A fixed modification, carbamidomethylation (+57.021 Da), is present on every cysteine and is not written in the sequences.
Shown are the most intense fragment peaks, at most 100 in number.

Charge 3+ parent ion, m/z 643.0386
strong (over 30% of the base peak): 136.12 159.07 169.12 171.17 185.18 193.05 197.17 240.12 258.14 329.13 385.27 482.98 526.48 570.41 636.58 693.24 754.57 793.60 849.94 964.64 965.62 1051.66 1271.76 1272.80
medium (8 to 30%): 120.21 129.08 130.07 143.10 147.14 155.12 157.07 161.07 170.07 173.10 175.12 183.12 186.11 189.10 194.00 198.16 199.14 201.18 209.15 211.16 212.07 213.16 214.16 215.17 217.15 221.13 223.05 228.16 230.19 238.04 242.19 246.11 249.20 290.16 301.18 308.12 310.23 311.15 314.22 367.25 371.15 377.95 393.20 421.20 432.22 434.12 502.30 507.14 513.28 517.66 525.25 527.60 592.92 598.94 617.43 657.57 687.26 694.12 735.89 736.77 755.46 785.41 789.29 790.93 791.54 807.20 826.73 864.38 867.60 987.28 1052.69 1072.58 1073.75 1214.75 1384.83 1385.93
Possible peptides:
  STSAPVIGYSPIIAGKPLR, almost certain, 99%
Modifications: none
Monoisotopic mass: 1926.0938 Da
Matched intensity: 44%
Cleavages seen: 14 of 18
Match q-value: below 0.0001
Source protein: Phosphoenolpyruvate transferase (fbiA, A0QTG2)
Position in protein: 231-249
Organism: Mycolicibacterium smegmatis
Stretches of unproven order: S1-T2, P5-V6, I13-A14, P17-L18
Explained peaks:
482.98  y9++
964.64  y9+
136.12  immonium Y
258.14  b3-H2O+
693.24  y13++
193.05  y3++
1051.66  y10+
1271.76  y12+
329.13  b4-H2O+
1272.80  y12+ isotope
636.58  y12++
965.62  y9+ isotope
570.41  y5+
526.48  y10++
385.27  y3+
754.57  y7+
175.12  y1+
189.10  b2+
1052.69  y10+ isotope
1384.83  y13+
161.07  a2+
755.46  y7+ isotope
525.25  b6-H2O+
367.25  y3-H2O+
1385.93  y13+ isotope
377.95  y7++
1214.75  y11+
867.60  y8+
790.93  y15++
513.28  y4+
826.73  y16++

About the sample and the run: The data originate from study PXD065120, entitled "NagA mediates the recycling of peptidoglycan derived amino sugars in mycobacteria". Organism: Mycolicibacterium smegmatis. Cells grown in 7H9 to OD600 0.8, lysed by lysozyme, bead-beating and sonication; proteins run briefly on SDS-PAGE, in-gel trypsin digestion; nanoLC on Orbitrap Fusion, HCD, label-free. Enzyme used for proteolysis: trypsin. The instrument was Orbitrap Fusion. Fragment tolerance: 0.5 m/z.